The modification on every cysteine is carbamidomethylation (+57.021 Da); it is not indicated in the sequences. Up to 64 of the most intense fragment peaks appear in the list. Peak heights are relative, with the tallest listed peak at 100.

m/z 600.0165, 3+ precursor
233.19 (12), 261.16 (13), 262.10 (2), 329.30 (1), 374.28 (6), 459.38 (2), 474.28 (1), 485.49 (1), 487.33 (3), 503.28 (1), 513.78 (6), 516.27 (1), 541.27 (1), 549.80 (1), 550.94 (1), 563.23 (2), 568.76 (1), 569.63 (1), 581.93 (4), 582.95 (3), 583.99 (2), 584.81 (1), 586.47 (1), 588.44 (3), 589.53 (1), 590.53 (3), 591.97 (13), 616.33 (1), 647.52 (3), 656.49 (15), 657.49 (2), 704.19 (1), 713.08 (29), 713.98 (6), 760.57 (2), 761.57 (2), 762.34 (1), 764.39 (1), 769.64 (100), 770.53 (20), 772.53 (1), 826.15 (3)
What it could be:
- FLLLEGVHQTALDTLK (0.99)
Modified residues: none | Elemental formula: C83H136N20O24 | Monoisotopic mass: 1797.0036 Da | Precursor mass error: +13.4 ppm | Matched intensity: 75% | Measured neutral mass: 1797.028 Da | Order not fixed by the main ion series: G6-V7, H8-K16
Assignments: a2 = 233.19, b2 = 261.16, b3 = 374.28, b4 = 487.33, y9^2+ = 513.78, a5 = 588.44, y11^2+ = 591.97, y12-H2O^2+ = 647.52, y12^2+ = 656.49, y13^2+ = 713.08, y14-H2O^2+ = 760.57, y14^2+ = 769.64, y15^2+ = 826.15

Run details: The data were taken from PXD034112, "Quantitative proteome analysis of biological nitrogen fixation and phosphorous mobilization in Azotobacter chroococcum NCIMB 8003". Conditions of this sample: organism: Azotobacter chroococcum; strain: NCIMB 8003; material: cells. Protein cleavage by trypsin. The peptide ions were fragmented by CID; the mass spectrometer was Orbitrap Fusion. Fragments were measured at unit resolution, so match them within 0.5 m/z.